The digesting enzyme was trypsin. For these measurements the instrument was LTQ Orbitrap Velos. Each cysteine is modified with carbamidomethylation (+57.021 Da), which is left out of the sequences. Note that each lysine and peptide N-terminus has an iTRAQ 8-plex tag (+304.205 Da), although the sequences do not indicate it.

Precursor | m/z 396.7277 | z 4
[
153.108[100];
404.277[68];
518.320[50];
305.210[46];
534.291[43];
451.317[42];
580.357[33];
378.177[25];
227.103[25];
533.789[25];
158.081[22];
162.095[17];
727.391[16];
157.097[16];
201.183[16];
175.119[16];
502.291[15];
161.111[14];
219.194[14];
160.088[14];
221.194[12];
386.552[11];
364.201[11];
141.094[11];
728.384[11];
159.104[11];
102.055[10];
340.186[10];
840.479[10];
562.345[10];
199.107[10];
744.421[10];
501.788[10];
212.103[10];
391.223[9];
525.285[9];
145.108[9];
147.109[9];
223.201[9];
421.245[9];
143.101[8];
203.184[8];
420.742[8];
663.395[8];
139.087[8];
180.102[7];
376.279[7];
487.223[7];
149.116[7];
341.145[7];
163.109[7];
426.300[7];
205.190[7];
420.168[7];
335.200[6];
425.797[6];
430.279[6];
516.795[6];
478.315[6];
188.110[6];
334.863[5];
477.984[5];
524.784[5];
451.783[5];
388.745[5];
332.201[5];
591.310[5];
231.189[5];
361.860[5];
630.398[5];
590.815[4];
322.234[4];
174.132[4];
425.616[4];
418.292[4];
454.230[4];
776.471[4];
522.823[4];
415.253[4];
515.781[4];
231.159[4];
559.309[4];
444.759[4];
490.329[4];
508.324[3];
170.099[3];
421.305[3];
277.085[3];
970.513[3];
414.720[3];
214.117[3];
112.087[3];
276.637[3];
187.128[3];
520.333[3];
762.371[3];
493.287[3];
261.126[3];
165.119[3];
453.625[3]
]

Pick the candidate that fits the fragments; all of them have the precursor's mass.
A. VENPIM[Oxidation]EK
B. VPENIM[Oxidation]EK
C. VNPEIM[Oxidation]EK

Select C (VNPEIM[Oxidation]EK). Count of matched b and y ions: 9 for A, 9 for B and 11 for C.

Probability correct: 99%
Peak assignments:
451.317	y1
580.357	y2
727.391	y3
364.201	y3 2+
840.479	y4
420.742	y4 2+
533.789	y6 2+
590.815	y7 2+
404.277	b1
518.320	b2
744.421	b4
562.345	y2-H2O
663.395	y3-CH4SO
332.201	y3-CH4SO 2+
388.745	y4-CH4SO 2+
501.788	y6-CH4SO 2+
524.784	y6-H2O 2+
525.285	y6-NH3 2+
376.279	a1
490.329	a2
340.186	int PEI
341.145	int NPE
454.230	int NPEI
487.223	int PEIM[Oxidation]
102.055	immonium E
305.210	tag ion
421.245	y4 2+ isotope